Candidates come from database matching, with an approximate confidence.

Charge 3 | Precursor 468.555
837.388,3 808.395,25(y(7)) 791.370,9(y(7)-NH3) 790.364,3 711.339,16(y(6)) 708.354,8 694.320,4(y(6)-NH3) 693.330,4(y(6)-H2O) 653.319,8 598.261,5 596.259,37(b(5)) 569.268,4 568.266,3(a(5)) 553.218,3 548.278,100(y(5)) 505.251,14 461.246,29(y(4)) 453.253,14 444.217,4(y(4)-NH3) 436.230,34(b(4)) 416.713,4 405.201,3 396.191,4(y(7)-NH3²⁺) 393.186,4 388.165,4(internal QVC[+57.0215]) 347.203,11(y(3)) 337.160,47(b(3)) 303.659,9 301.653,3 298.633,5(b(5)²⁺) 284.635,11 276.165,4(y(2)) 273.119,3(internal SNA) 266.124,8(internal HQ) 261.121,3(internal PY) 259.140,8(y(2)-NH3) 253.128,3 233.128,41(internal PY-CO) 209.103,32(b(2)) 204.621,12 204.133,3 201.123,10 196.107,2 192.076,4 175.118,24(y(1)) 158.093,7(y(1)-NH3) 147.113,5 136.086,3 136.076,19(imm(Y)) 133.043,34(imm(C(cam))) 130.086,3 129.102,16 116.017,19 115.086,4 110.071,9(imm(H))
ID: AHQVC[+57.0215]PYSNATR
How sure: very strong, 99%
Other candidates: none in contention
Molecular formula: C58H90N20O19S
Matched intensity: 74%
Cleavages seen: 10 of 11

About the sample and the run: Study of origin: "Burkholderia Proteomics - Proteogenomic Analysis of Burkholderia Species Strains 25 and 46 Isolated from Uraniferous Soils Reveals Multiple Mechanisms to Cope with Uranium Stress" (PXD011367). Taxonomy: Burkholderia sp. H5.7(2011). For digestion, trypsin was used. The instrument used was Q Exactive.